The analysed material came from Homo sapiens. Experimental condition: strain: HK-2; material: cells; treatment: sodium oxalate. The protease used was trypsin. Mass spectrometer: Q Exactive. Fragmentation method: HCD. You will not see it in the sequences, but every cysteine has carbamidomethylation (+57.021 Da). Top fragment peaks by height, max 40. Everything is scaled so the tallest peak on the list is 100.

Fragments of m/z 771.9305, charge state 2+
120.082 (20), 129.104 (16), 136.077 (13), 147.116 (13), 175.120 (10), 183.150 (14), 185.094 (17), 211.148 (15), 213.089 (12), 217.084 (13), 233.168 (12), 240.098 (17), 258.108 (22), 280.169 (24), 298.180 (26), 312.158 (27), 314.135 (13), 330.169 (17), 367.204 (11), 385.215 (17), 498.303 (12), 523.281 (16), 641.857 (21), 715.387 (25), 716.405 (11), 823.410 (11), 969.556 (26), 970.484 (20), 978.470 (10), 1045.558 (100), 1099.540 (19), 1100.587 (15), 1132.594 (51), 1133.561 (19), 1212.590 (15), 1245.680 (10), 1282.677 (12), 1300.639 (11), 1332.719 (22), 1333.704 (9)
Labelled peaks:
175.120  y1
183.150  a2
185.094  int PS
211.148  b2
280.169  b3-H2O
298.180  b3
385.215  int PSLS
498.303  b5
523.281  y10++
715.387  y14++
716.405  y7
1045.558  y10
1132.594  y11
1245.680  y12
1332.719  y13
Ranking:
#1 LPSLSPTMQAGTIAR | high, 99%
Modifications: none | Elemental formula: C66H115N19O21S | Cleavages seen: 7 of 14 | Protein: Dihydrolipoyllysine-residue acetyltransferase component of pyruvate dehydrogenase complex, mitochondrial (DLAT, P10515) | Protein positions: 96-110 | Species: Homo sapiens | Neutral mass: 1541.846 Da | Peptide ends: one end was not made by the enzyme | Order not fixed by the main ion series: P6-M8, Q9-A14